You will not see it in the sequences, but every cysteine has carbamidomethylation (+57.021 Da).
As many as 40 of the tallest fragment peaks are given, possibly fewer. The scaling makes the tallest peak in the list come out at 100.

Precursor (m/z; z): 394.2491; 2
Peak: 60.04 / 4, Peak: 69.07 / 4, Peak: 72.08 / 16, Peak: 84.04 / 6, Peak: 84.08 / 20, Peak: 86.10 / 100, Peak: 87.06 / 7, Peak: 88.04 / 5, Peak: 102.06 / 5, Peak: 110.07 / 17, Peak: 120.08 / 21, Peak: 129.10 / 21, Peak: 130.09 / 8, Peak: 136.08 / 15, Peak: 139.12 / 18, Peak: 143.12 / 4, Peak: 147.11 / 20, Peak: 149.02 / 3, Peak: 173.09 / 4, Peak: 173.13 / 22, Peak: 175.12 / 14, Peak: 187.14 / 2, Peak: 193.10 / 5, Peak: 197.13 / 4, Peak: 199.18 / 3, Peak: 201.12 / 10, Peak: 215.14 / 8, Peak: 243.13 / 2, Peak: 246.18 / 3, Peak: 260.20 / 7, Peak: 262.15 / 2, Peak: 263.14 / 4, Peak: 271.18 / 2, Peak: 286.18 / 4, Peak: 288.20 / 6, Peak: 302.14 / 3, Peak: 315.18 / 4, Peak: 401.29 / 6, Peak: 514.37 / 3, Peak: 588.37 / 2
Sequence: IETALLK
Reliability: likely
Lower-ranked matches: SLDVLLK (long shot)
Matched peaks (top candidate):
Peak: 60.04 / 4 ?, Peak: 69.07 / 4 ?, Peak: 72.08 / 16 ?, Peak: 84.04 / 6 imm E-H2O, Peak: 84.08 / 20 imm K-NH3, Peak: 86.10 / 100 imm L/I, Peak: 87.06 / 7 ?, Peak: 88.04 / 5 ?, Peak: 102.06 / 5 imm E, Peak: 110.07 / 17 ?, Peak: 120.08 / 21 ?, Peak: 129.10 / 21 y1-H2O, Peak: 130.09 / 8 y1-NH3, Peak: 136.08 / 15 ?, Peak: 139.12 / 18 ?, Peak: 143.12 / 4 ?, Peak: 147.11 / 20 y1, Peak: 149.02 / 3 ?, Peak: 173.09 / 4 ?, Peak: 173.13 / 22 ?, Peak: 175.12 / 14 ?, Peak: 187.14 / 2 ?, Peak: 193.10 / 5 ?, Peak: 197.13 / 4 ?, Peak: 199.18 / 3 ?, Peak: 201.12 / 10 ?, Peak: 215.14 / 8 a2, Peak: 243.13 / 2 b2, Peak: 246.18 / 3 ?, Peak: 260.20 / 7 y2, Peak: 262.15 / 2 ?, Peak: 263.14 / 4 ?, Peak: 271.18 / 2 ?, Peak: 286.18 / 4 internal-TAL, Peak: 288.20 / 6 ?, Peak: 302.14 / 3 internal-ETA, Peak: 315.18 / 4 ?, Peak: 401.29 / 6 ?, Peak: 514.37 / 3 ?, Peak: 588.37 / 2 ?

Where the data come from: Source organism: Schistosoma mansoni. Digestion protease: trypsin.